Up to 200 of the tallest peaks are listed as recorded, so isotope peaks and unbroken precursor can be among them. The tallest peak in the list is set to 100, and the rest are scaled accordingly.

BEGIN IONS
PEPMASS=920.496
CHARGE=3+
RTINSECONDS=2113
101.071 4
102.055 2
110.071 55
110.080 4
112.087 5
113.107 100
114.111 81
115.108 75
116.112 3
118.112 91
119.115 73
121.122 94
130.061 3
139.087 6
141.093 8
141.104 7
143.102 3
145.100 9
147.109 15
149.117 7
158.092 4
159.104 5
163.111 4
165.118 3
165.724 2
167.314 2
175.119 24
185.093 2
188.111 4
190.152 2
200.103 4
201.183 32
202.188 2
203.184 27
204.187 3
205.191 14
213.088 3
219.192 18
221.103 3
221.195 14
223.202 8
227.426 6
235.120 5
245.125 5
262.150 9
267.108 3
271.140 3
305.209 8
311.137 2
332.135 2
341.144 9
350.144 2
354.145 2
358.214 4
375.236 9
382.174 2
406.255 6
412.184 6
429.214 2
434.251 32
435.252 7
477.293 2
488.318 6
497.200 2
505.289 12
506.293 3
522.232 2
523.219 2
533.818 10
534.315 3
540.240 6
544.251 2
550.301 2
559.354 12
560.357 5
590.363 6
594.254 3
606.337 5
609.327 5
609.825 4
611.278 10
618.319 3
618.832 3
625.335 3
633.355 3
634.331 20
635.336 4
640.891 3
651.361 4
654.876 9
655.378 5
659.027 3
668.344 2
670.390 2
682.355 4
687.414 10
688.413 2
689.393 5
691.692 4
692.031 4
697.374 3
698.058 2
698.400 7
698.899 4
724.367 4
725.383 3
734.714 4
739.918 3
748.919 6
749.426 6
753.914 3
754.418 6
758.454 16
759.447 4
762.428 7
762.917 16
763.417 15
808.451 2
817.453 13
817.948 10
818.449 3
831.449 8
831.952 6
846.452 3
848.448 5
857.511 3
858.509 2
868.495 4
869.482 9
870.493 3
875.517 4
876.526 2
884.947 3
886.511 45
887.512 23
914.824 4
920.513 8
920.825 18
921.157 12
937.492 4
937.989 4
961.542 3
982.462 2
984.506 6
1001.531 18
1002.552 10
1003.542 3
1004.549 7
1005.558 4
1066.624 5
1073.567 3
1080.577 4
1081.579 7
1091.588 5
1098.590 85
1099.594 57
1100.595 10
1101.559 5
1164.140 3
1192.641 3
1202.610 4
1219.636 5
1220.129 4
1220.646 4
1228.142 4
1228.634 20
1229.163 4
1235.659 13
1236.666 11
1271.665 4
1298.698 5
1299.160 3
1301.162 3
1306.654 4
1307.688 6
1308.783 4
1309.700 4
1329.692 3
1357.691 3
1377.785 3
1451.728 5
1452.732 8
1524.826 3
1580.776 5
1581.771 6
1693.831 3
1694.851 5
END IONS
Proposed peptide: [iTRAQ8plex]-EAEK[iTRAQ8plex]LESEHPDQAQAILSR - secure, 99%
Monoisotopic mass: 2758.4711 Da
Explained intensity: 71%
Bond coverage: 18 of 18
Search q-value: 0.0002
Order taken from the database: none
Assigned peaks: 175.119 [y1+], 262.150 [y2+], 375.236 [y3+], 488.318 [y4+], 559.354 [y5+], 687.414 [y6+], 758.454 [y7+], 886.511 [y8+], 1001.531 [y9+], 1098.590 [y10+], 1235.659 [y11+], 618.319 [y11++], 1451.728 [y13+], 1580.776 [y14+], 1693.831 [y15+], 434.251 [b1+], 505.289 [b2+], 634.331 [b3+], 1066.624 [b4+], 533.818 [b4++], 590.363 [b5++], 1308.783 [b6+], 654.876 [b6++], 698.400 [b7++], 1524.826 [b8+], 762.917 [b8++], 831.449 [b9++], 937.492 [b11++], 158.092 [y1-NH3+], 245.125 [y2-NH3+], 358.214 [y3-NH3+], 670.390 [y6-NH3+], 868.495 [y8-H2O+], 869.482 [y8-NH3+], 984.506 [y9-NH3+], 1080.577 [y10-H2O+], 1081.579 [y10-NH3+], 609.327 [y11-H2O++], 1377.785 [b7-H2O+], 689.393 [b7-H2O++], 753.914 [b8-H2O++], 754.418 [b8-NH3++], 406.255 [a1+], 477.293 [a2+], 606.337 [a3+], 914.824 [precursor-NH3+++], 185.093 [int(PD-CO)], 200.103 [int(QA)], 213.088 [int(PD)], 235.120 [int(HP)], 267.108 [int(EH)], 271.140 [int(AQA)], 341.144 [int(PDQ)], 350.144 [int(HPD)], 412.184 [int(PDQA)], 540.240 [int(PDQAQ)], 611.278 [int(PDQAQA)], 101.071 [imm. Q], 102.055 [imm. E], 110.071 [imm. H], 112.087 [imm. R-NH3], 113.107 [tag reporter], 114.111 [tag reporter], 115.108 [tag reporter], 116.112 [tag reporter], 118.112 [tag reporter], 119.115 [tag reporter], 121.122 [tag reporter], 435.252 [b1+ isotope], 506.293 [b2+ isotope], 534.315 [b4++ isotope], 560.357 [y5+ isotope], 609.825 [y11-H2O++ isotope], 635.336 [b3+ isotope], 655.378 [b6++ isotope], 688.413 [y6+ isotope], 698.899 [b7++ isotope], 763.417 [b8++ isotope], 831.952 [b9++ isotope], 870.493 [y8-NH3+ isotope], 887.512 [y8+ isotope], 937.989 [b11++ isotope], 1099.594 [y10+ isotope], 1100.595 [y10+ 2nd isotope], 1236.666 [y11+ isotope], 1452.732 [y13+ isotope], 1581.771 [y14+ isotope]

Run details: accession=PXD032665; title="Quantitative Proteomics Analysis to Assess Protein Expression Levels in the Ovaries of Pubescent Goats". Sample: Capra hircus. The sample: strain: Anhui white goat; material: ovary; itraq mix: prepubertal and pubertal ovaries. enzyme=trypsin. Instrument: Q Exactive HF.